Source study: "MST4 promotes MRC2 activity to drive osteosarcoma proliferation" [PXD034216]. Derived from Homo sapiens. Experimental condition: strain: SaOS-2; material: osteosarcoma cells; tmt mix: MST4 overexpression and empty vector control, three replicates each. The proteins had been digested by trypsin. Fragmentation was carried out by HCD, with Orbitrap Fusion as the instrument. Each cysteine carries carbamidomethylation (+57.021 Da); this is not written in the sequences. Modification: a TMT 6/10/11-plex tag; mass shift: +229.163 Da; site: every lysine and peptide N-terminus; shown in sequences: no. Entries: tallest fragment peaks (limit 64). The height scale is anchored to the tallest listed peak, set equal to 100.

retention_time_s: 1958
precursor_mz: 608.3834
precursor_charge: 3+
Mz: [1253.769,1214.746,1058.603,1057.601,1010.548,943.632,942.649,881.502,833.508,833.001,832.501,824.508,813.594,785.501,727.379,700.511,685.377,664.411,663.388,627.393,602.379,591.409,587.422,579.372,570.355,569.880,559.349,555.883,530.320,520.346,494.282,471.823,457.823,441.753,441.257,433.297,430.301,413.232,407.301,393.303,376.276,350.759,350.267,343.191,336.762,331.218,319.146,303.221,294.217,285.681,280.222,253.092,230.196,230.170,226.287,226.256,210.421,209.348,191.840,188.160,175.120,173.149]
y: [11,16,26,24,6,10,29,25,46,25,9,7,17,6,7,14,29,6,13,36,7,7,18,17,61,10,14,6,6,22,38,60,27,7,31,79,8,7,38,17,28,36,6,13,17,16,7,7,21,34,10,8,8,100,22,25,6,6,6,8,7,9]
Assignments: 230.170 -> cleaved tag; 253.092 -> internal-DH; 285.681 -> y_3++; 294.217 -> b_1++; 343.191 -> y_4++; 350.759 -> b_2++; 376.276 -> y_1; 407.301 -> b_3++; 433.297 -> y_2; 441.257 -> y_6++; 471.823 -> b_4++; 520.346 -> b_5++; 569.880 -> b_6++; 570.355 -> y_3; 587.422 -> b_1; 602.379 -> parent-H2O+++; 627.393 -> b_7++; 685.377 -> y_4; 700.511 -> b_2; 813.594 -> b_3; 881.502 -> y_6; 942.649 -> b_4; 1010.548 -> y_7; 1253.769 -> b_7
Putative IDs: {"KLLEPVDHGK": "99%"}
PTMs: only the fixed ones
Molecular formula: C75[13C]12H146N17[15N]3O21
Bond coverage: 9 of 9
Protein match: Probable ATP-dependent RNA helicase DDX46 (DDX46, Q7L014)
Measured neutral mass: 1822.128 Da